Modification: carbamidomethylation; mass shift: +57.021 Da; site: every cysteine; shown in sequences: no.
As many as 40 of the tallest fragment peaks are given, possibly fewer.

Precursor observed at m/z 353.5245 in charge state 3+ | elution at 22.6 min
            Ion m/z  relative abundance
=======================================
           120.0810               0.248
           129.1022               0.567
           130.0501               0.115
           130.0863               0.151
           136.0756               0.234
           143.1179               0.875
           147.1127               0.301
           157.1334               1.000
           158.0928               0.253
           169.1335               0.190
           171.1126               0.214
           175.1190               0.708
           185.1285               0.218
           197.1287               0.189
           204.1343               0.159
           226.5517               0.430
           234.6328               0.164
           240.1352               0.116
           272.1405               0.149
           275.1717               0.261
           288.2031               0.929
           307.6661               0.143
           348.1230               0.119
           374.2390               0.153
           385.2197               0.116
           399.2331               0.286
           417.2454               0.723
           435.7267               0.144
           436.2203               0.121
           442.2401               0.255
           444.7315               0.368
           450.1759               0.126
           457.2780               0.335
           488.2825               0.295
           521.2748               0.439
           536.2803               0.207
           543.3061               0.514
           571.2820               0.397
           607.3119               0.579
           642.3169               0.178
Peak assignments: 175.1190 -> y1, 288.2031 -> y2, 417.2454 -> y3, 488.2825 -> y4, 444.7315 -> y7 2+, 171.1126 -> b2, 442.2401 -> b4, 571.2820 -> b5, 642.3169 -> b6, 158.0928 -> y1-NH3, 399.2331 -> y3-H2O, 435.7267 -> y7-H2O 2+, 436.2203 -> y7-NH3 2+, 143.1179 -> a2, 385.2197 -> int. LRD
Plausible peptides: {"GLRDEAEIR": "99%"}
PTMs: none; Formula: C43H75N15O16; Monoisotopic mass: 1057.5516 Da; Cleavages seen: 6 of 8; Protein match: Lon protease (lon, A0ABX5QTJ4); Protein positions: 406-414; Protein's organism: Fervidobacterium changbaicum; Observed mass: 1057.552 Da

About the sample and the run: Sample source (organism): Fervidobacterium changbaicum. Experimental condition: strain: CBS-1; genome: CP026721. Proteins were digested with trypsin. Measurements were performed with Orbitrap Exploris 480 as the instrument.